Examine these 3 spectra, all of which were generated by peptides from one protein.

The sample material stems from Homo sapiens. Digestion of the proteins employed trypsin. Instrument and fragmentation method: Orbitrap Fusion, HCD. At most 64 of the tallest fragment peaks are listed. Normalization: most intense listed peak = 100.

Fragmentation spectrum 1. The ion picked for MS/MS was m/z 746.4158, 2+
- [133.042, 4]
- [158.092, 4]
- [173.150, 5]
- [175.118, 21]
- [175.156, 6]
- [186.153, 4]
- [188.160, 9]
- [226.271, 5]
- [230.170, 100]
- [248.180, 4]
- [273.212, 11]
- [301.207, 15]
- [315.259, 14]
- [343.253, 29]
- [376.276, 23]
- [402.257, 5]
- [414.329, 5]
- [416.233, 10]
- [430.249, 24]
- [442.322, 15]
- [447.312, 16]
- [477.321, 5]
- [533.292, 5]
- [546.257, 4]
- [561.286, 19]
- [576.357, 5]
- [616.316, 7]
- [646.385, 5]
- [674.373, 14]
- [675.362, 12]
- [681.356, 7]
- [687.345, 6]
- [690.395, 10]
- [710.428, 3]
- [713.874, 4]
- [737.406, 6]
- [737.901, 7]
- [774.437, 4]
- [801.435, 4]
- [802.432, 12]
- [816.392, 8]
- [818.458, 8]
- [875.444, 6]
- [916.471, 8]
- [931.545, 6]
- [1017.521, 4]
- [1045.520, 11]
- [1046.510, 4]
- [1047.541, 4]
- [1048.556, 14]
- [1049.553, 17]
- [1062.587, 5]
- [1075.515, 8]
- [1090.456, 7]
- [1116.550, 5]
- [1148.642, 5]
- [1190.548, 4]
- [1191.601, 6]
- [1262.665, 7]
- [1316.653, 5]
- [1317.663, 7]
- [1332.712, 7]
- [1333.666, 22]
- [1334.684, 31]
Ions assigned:
376.276  y1 +K(+229.16)
447.312  y2 +A
576.357  y3 +E
690.395  y4 +N
818.458  y5 +Q
931.545  y6 +L
1062.587  y7 +M
1191.601  y8 +E
301.207  b1 +(+229.16)-A
430.249  b2 +E
561.286  b3 +M
674.373  b4 +L
802.432  b5 +Q
916.471  b6 +N
1045.520  b7 +E
1116.550  b8 +A
801.435  y5-NH3
273.212  a1
402.257  a2
533.292  a3
774.437  a5
1017.521  a7
737.406  p-H2O^2
737.901  p-NH3^2
230.170  cleaved tag
Best hit: (+229.16)-AEMLQNEAK(+229.16) [very strong]

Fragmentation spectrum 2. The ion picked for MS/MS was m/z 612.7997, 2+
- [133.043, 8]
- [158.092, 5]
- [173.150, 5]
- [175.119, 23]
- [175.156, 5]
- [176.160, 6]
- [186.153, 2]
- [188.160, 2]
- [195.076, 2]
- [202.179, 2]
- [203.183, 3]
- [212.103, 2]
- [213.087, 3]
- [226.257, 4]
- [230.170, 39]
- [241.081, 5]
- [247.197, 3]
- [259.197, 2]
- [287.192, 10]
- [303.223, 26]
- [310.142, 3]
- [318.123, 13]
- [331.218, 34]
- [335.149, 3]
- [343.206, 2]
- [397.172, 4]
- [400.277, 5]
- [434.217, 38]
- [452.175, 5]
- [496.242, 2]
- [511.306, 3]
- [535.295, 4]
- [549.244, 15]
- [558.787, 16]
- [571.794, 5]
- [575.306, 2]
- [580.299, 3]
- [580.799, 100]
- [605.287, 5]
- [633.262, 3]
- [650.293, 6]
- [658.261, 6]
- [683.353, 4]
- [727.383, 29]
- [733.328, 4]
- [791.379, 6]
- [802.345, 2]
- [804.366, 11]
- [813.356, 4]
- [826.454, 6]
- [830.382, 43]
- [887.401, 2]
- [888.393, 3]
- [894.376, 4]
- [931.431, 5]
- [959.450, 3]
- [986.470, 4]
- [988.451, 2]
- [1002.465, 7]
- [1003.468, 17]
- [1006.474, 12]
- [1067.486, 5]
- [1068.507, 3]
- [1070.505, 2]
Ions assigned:
175.119  y1 +R
335.149  y2 +C(+57.02)
434.217  y3 +V
549.244  y4 +D
650.293  y5 +T
894.376  y7 +PM(+15.99)
331.218  b1 +(+229.16)-T
575.306  b3 +PM(+15.99)
791.379  b5 +TD
158.092  y1-NH3
318.123  y2-NH3
633.262  y5-NH3
733.328  y6-CH4SO
830.382  y7-CH4SO
511.306  b3-CH4SO
727.383  b5-CH4SO
826.454  b6-CH4SO
303.223  a1
400.277  a2
580.799  p-CH4SO^2
133.043  imm. C(cam)
230.170  cleaved tag
Best hit: (+229.16)-TPM(+15.99)TDVC(+57.02)R [very strong]

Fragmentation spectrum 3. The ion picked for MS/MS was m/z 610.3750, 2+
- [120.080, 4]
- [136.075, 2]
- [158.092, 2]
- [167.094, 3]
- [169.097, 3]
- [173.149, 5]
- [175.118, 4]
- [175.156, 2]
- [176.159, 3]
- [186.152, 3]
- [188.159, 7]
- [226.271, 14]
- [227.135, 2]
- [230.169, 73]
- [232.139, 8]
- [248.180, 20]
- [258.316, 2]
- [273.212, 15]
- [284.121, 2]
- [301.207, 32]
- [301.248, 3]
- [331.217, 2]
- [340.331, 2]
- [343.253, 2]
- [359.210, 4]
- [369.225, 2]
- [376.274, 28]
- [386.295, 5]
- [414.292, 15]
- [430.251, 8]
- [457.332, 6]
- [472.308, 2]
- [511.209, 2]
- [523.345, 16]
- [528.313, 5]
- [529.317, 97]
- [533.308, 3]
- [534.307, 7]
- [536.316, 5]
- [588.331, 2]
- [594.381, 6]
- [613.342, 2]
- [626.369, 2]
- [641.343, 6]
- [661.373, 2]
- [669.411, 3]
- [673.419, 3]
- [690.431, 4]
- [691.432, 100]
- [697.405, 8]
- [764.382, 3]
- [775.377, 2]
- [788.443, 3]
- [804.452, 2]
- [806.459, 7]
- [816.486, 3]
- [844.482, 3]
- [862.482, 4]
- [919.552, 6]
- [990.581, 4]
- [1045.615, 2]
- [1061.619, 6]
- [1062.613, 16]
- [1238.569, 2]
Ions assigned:
376.274  y1 +K(+229.16)
523.345  y2 +F
594.381  y3 +A
691.432  y4 +P
806.459  y5 +D
919.552  y6 +L
301.207  b1 +(+229.16)-A
414.292  b2 +L
529.317  b3 +D
626.369  b4 +P
697.405  b5 +A
844.482  b6 +F
673.419  y4-H2O
788.443  y5-H2O
273.212  a1
386.295  a2
669.411  a5
816.486  a6
169.097  int PA
284.121  int DPA
120.080  imm. F
230.169  cleaved tag
Best hit: (+229.16)-ALDPAFK(+229.16) [very strong]

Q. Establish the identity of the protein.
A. Laminin subunit beta-1 (LAMB1, P07942).